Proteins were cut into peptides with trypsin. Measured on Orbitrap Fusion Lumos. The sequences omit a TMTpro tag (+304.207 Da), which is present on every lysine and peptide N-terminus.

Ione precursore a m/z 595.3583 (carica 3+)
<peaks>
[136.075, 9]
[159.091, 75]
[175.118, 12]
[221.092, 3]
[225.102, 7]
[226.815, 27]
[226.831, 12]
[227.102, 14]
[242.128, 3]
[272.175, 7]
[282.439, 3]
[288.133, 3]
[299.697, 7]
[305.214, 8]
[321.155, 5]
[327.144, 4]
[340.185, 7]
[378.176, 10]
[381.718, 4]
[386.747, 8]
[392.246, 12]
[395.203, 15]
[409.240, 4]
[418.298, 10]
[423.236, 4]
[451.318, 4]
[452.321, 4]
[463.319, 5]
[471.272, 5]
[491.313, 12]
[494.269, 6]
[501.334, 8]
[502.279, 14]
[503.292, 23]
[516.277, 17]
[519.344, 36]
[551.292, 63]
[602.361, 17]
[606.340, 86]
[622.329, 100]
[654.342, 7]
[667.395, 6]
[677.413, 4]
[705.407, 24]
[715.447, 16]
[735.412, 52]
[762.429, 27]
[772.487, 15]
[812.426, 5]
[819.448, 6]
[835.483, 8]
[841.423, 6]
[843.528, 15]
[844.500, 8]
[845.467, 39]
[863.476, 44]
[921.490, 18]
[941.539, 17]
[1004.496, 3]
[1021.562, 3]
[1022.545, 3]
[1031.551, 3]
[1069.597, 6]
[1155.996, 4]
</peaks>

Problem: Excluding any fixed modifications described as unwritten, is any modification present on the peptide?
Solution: None to report.

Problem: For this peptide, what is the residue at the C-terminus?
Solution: That is arginine (R).

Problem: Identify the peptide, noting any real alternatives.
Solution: {"LTPVGAPELVGSALR": 0.99}

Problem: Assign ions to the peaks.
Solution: 175.118 y1 | 305.214 intact tag | 418.298 b1 | 471.272 y9^2+ | 501.334 b2-18 | 503.292 y5 | 519.344 b2 | 602.361 y6 | 715.447 y7 | 772.487 b5 | 843.528 b6 | 941.539 y9 | 1069.597 y11
Likely interfering peptide: SVDVGTWIAGVGYR (3+, m/z 595.33): 395.203 y3 | 491.313 b2 | 494.269 y4 | 551.292 y5 | 606.340 b3 | 622.329 y6 | 705.407 b4 | 735.412 y7 | 762.429 b5 | 863.476 b6 | 921.490 y8 | 1022.545 y9